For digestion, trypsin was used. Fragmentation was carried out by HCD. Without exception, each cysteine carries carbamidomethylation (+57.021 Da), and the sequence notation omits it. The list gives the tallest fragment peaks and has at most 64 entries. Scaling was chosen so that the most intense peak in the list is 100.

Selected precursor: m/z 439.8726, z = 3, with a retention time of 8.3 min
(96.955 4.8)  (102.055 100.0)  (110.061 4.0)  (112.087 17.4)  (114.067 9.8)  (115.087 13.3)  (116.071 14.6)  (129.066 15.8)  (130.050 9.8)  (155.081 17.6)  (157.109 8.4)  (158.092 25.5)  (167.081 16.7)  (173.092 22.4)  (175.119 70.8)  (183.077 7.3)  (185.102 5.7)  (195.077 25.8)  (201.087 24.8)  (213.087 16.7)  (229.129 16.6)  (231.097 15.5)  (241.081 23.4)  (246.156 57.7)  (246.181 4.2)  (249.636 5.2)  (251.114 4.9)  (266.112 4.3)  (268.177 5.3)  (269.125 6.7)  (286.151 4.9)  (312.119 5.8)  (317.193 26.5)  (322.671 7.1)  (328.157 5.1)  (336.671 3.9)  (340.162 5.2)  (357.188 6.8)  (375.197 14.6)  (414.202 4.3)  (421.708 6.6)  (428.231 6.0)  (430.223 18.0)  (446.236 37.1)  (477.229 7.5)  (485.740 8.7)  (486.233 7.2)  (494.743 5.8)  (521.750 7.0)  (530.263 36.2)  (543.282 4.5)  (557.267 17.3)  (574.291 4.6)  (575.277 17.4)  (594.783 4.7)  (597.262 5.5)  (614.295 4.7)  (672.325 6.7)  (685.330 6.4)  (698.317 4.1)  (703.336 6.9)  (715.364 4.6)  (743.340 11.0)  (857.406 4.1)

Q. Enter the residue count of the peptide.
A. 11 amino acid residues.

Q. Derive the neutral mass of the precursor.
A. 1316.596 Da; that is (m/z − 1.00728) times 3.

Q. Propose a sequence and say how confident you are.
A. EEAEREQEAAR (0.99)

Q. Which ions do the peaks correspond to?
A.
102.06	a1
112.09	R-NH3 immonium
157.11	y1-H2O
158.09	y1-NH3
173.09	internal-EA-CO
175.12	y1
183.08	internal-EA-H2O
201.09	internal-EA
229.13	y2-NH3
231.10	a2
241.08	b2-H2O
246.16	y2
286.15	internal-ER
312.12	b3-H2O
317.19	y3
357.19	internal-AER
421.71	y7-NH3++
430.22	y7++
446.24	y4
485.74	y8-H2O++
486.23	y8-NH3++
494.74	y8++
521.75	y9-NH3++
530.26	y9++
557.27	y5-NH3
574.29	y5
594.78	y10++
597.26	b5-H2O
685.33	y6-H2O
703.34	y6

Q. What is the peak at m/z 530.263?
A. m/z 530.263 = y9++; the last 9 residues (AEREQEAAR), charge 2+.

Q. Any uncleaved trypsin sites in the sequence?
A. Count: 1. Location: after R5.